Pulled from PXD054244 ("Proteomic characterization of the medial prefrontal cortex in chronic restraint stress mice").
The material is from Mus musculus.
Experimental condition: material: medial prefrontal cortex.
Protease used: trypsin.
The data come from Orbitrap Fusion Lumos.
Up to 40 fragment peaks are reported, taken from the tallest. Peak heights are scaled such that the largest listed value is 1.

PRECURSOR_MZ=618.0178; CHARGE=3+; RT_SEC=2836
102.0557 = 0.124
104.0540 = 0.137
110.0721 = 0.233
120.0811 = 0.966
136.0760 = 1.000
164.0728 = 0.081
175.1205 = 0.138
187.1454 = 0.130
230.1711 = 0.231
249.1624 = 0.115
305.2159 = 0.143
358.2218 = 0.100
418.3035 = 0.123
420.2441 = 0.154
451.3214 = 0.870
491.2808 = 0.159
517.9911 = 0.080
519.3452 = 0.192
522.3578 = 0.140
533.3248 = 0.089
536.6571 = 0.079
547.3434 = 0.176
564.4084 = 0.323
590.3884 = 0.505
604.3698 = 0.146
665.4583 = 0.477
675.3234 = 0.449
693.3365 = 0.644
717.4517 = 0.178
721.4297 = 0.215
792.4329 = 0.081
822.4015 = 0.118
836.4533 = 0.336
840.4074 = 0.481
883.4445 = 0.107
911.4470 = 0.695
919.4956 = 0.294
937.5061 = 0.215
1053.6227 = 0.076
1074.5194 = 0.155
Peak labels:
  451.3214 y1
  564.4084 y2
  665.4583 y3
  420.2441 b1
  693.3365 b4
  840.4074 b5
  911.4470 b6
  1074.5194 b7
  675.3234 b4-H2O
  822.4015 b5-H2O
  102.0557 Imm-E
  120.0811 Imm-F
  136.0760 Imm-Y
  305.2159 cleaved tag
Proposed peptide: (+304.21)-DEGSFAYLTIK(+304.21)
Confidence in the match: 0.99
Explained intensity: 60% | Bonds covered: 8 of 10 | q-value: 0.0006 | Protein match: Damage-control phosphatase ARMT1 (Armt1, A6H630) | Location: 12-22 | Protein's organism: Mus musculus | Observed mass: 1851.032 Da | Residues whose order the peaks leave open: E2-S4